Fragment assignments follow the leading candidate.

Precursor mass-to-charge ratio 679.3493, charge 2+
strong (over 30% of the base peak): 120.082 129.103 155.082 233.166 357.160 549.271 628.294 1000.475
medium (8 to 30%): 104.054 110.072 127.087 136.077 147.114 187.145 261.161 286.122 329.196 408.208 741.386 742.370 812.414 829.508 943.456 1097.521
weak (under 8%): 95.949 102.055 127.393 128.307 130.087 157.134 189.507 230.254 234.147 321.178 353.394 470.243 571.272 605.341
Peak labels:
ion	m/z
y1	147.114
y2	234.147
y3	321.178
y4	408.208
y5	571.272
y6	628.294
y7	741.386
y8	812.414
y9	943.456
y10	1000.475
y11	1097.521
y11^2+	549.271
b2	261.161
y1-18	129.103
y1-17	130.087
a2	233.166
int. PG-28	127.087
int. PG	155.082
int. PGM	286.122
int. PGMA	357.160
int. PGMAI	470.243
Imm-M	104.054
Imm-F	120.082
Imm-Y	136.077
Leading candidate: FLPGMAIGYSSSK (prob. 99%)
Molecular formula: C62H96N14O18S; Theoretical neutral mass: 1356.6748 Da; Precursor mass error: +6.8 ppm; Share of listed intensity explained: 86%; Bond coverage: 11 of 12; Source protein: Spermidine synthase (SRM, P19623); Measured neutral mass: 1356.684 Da; Residues whose order the peaks leave open: F1-L2

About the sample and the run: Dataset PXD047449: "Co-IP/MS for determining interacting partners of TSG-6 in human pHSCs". The sample material stems from Homo sapiens. Sample details: material: primary hepatic stellate cells; treatment: recombinant His-tagged TSG-6; time: 2 h; extract: anti-His tag co-immunoprecipitation. Peptides were generated by digestion with trypsin. Spectra from Orbitrap Fusion, fragmentation method HCD.